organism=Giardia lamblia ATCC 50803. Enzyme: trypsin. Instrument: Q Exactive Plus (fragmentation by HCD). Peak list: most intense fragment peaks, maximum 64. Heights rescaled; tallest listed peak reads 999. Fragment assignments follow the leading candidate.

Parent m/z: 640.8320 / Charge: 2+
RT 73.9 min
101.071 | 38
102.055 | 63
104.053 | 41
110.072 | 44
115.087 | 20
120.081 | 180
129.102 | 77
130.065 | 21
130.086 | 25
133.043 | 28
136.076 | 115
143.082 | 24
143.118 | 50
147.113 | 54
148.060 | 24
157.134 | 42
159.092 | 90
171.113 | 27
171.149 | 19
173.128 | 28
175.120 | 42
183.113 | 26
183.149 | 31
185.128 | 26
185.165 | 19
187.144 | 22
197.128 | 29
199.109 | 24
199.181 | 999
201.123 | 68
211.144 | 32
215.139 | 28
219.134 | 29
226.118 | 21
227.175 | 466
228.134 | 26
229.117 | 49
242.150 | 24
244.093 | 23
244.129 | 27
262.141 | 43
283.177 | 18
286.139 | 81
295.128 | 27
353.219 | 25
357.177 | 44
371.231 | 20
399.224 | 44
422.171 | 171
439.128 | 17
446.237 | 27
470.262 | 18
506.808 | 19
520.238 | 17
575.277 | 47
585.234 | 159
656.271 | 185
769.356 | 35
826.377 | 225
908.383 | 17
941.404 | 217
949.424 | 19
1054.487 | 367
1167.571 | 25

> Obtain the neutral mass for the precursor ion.
1279.649 Da = 2 × (m/z − 1.00728).

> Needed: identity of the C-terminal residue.
Lysine (K)

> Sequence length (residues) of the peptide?
Length: 11 residues.

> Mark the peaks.
| m/z | ion |
|---|---|
| 129.102 | y1-H2O |
| 130.086 | y1-NH3 |
| 133.043 | C(cam) immonium |
| 136.076 | Y immonium |
| 143.118 | internal-GL-CO |
| 147.113 | y1 |
| 157.134 | internal-LA-CO |
| 171.113 | internal-GL |
| 185.128 | internal-LA |
| 199.181 | a2 |
| 201.123 | internal-LD-CO |
| 227.175 | b2 |
| 229.117 | internal-LD |
| 242.150 | internal-GLA |
| 244.129 | y2-H2O |
| 262.141 | y2 |
| 286.139 | internal-LDG |
| 357.177 | internal-DGLA |
| 399.224 | internal-ILDG |
| 422.171 | y3 |
| 439.128 | internal-YC[Carbamidomethyl]D |
| 585.234 | y4 |
| 656.271 | y5 |
| 769.356 | y6 |
| 826.377 | y7 |
| 941.404 | y8 |
| 1054.487 | y9 |
| 1167.571 | y10 |

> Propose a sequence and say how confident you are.
LILDGLAYC[Carbamidomethyl]DK
Confidence: near certain

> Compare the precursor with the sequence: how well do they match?
We calculate m/z 640.8314, so the error is +1.0 ppm.

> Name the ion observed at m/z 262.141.
The m/z 262.141 peak is y2, meaning the last 2 residues (DK), charge 1+.